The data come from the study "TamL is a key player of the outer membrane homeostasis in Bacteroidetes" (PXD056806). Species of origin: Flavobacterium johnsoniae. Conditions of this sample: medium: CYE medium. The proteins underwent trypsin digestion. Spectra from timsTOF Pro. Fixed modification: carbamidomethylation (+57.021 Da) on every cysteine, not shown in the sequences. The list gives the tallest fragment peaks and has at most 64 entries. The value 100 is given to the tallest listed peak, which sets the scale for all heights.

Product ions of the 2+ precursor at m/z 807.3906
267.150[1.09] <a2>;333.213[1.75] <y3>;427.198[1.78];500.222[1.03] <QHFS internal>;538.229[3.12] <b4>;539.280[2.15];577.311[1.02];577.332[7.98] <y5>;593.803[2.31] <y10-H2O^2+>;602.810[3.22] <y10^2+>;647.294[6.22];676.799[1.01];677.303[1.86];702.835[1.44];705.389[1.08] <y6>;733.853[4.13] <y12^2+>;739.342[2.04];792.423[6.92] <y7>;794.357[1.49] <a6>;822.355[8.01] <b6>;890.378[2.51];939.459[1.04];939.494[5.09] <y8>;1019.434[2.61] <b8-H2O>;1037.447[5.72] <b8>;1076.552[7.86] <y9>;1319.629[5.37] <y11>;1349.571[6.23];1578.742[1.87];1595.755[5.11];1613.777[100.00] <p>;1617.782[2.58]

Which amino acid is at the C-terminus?
That is lysine (K).

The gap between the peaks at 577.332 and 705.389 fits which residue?
A residue mass of 128.059, that of glutamine (Q), matches the observed gap of 128.057.

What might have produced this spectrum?
FFDQHFSQPFSVK [0.99]